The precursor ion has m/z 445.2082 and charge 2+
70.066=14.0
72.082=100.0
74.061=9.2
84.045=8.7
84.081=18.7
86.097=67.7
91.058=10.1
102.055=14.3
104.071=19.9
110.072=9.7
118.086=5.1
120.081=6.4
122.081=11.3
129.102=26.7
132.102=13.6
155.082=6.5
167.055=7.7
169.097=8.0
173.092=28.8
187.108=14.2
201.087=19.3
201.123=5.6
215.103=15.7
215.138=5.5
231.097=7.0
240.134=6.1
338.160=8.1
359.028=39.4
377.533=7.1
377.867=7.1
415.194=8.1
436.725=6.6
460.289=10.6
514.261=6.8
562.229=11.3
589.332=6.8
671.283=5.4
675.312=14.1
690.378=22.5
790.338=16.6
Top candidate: VDIM(ox)SHAT
Confidence in the match: 99%
Mods: oxidation on M4
Theoretical neutral mass: 888.4011 Da
Mass error: +0.8 ppm
Bonds covered: 4 of 7
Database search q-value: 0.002
Neutral mass: 888.402 Da
Stretches of unproven order: S5-T8
Peak annotations: imm V 72.082, imm L/I 86.097, y2-H2O 173.092, y7 790.338, b2 215.103, y1-H2O 102.055, a2 187.108, y6 675.312, y5 562.229, imm H 110.072, imm T 74.061, y6²⁺ 338.160, y4 415.194

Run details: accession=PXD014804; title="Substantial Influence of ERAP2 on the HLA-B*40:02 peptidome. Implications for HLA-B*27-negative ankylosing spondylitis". The sample was prepared from Homo sapiens. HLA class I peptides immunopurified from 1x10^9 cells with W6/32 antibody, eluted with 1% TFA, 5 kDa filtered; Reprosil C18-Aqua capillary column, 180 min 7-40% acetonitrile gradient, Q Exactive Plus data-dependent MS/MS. Sample conditions: strain: HMy2.C1R transfected with HLA-B*40:02; material: B lymphoblastoid cells; extract: HLA class I-bound peptides (W6/32 immunoaffinity, acid elution). Protease treatment was omitted before the peptides were measured. Fragmentation was carried out by HCD.